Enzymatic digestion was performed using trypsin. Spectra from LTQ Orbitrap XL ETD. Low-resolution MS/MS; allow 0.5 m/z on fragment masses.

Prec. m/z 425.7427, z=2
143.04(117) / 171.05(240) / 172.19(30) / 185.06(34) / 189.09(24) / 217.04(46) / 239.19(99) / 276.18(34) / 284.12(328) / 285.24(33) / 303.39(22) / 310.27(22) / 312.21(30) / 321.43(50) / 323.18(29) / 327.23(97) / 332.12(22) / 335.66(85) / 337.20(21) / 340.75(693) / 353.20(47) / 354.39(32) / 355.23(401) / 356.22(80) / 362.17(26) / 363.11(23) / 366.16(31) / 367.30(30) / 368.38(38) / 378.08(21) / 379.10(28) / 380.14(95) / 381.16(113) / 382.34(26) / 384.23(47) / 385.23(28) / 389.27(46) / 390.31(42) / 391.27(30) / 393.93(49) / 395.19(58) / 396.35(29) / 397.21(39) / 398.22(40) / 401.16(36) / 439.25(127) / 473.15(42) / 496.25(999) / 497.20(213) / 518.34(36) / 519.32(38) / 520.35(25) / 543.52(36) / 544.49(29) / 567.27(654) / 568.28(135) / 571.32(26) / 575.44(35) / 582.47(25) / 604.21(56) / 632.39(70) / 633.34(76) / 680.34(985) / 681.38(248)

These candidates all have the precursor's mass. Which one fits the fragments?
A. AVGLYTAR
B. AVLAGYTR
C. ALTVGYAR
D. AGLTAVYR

Choose B, AVLAGYTR. b and y ions matched in the spectrum: 5 for A, 11 for B, 3 for C and 2 for D.

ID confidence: 99%
Identified fragments: a2 (143.04), b2 (171.05), y2 (276.18), b3 or y5++ (284.12), a4 (327.23), b4-H2O (337.20), y6++ (340.75), b4 (355.23), b4 isotope (356.22), y7-H2O++ (381.16), y3 (439.25), y4 (496.25), y4 isotope (497.20), y5 (567.27), y5 isotope (568.28), y6 (680.34), y6 isotope (681.38)